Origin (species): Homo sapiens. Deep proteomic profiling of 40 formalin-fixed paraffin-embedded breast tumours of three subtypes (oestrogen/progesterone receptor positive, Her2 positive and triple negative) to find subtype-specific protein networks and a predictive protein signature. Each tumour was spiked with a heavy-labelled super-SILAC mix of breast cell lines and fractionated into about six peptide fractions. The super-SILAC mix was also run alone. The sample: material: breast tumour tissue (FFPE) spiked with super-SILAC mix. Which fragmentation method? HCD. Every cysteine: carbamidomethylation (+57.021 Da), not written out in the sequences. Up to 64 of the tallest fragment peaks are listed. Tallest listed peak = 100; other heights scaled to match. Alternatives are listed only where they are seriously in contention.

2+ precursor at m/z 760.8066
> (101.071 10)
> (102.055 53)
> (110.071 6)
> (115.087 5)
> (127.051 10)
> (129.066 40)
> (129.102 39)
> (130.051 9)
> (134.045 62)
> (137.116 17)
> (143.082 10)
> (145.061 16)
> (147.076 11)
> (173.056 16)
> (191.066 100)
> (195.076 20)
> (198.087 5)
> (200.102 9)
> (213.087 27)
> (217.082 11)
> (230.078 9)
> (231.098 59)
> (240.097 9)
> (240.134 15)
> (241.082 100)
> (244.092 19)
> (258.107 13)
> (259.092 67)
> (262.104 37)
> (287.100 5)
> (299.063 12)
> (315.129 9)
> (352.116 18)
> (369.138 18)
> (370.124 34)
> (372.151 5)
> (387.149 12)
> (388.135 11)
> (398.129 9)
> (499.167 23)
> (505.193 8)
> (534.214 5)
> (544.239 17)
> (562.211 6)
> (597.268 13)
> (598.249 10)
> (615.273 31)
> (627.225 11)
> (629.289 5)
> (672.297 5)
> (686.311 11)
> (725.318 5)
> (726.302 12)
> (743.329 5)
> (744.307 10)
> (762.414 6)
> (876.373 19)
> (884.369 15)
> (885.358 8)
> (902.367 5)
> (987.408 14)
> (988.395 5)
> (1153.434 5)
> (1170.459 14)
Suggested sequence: EEEEQKEGGDGAAGD
How sure: 99%
Other contenders: none
Precursor error: +5.0 ppm; Intensity explained: 69%; Source protein: 28 kDa heat- and acid-stable phosphoprotein (PDAP1, Q13442); Residues: 36-50; Taxon: Homo sapiens; Order taken from the database: E4-Q5, K6-E7, D10-A12
Marked peaks: 241.082: b2-H2O | 191.066: y2 | 259.092: b2 | 134.045: y1 | 231.098: a2 | 102.055: a1 | 129.066: internal GA | 262.104: y3 | 370.124: b3-H2O | 499.167: b4-H2O | 876.373: y10 | 244.092: y3-H2O | 369.138: internal EEQ-H2O | 173.056: y2-H2O | 884.369: b7-H2O | 987.408: y11-NH3 | 1170.459: b11-H2O | 258.107: internal EQ | 387.149: internal EEQ | 627.225: b5-H2O | 388.135: b3 | 101.071: immonium Q | 143.082: internal AA | 315.129: y4-H2O | 200.102: internal GAA | 230.078: internal GGD | 240.097: internal EQ-H2O | 505.193: y6 | 562.211: y7 | 115.087: internal AA-CO | 372.151: y5-H2O | 902.367: b7 | 287.100: internal GGDG